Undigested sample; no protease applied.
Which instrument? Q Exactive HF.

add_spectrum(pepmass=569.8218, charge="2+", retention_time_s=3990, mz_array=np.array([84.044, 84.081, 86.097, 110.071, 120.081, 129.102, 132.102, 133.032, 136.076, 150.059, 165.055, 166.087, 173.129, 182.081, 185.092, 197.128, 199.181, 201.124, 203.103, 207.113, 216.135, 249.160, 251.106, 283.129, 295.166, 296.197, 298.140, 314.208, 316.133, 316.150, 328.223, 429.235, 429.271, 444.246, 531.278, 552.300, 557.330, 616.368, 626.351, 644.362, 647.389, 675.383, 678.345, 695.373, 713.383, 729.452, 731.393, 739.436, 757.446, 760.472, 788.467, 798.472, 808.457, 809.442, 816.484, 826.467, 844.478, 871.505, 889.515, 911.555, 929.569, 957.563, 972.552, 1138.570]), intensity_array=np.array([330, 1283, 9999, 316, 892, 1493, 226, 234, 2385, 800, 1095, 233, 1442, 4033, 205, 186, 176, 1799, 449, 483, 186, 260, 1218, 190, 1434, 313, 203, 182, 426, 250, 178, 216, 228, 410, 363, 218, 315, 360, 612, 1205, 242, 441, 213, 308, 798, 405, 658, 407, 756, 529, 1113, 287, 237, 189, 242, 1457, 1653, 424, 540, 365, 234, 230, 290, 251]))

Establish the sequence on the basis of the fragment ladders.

The precursor m/z of 569.8218 at charge 2+ translates to a neutral mass of 1137.629 Da.

b series, read from the N-terminus, beginning at a proton (1.007):
b2 201.124: +200.117 = a gap consistent with L/I + S, or T + V
b4 444.246: +243.122 = a gap consistent with D + K, or R + S
b5 531.278: +87.032 = S
b6 644.362: +113.084 = L/I
b7 757.446: +113.084 = L/I
b8 844.478: +87.032 = S
b9 957.563: +113.085 = L/I
Taking water and the last b ion from MH+ leaves 163.06 = Y

These singly charged ions give only part of the sequence: [gap 200.117][gap 243.122]SLLSLY. L = Leu or Ile.

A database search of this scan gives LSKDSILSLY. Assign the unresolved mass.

- LS: calculated 200.116, observed 200.117
- KD: calculated 243.122, observed 243.122
The whole peptide comes to 1137.628 Da, against 1137.629 measured.

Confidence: 99%
Fragment annotation:
imm(L/I)	86.097
y1	182.081
imm(Y)	136.076
b2	201.124
b8	844.478
b8-H2O	826.467
a2	173.129
y2	295.166
imm(K-NH3)	84.081
b6	644.362
b7	757.446
b6-H2O	626.351
b4	444.246
b7-H2O	739.436
a7	729.452
b5	531.278
a6	616.368
internal SIL-H2O	296.197
internal DSI	316.150
a8	816.484
a9	929.569
b9	957.563
internal DSIL	429.235
internal DSI-H2O	298.140
internal SK	216.135
internal SIL	314.208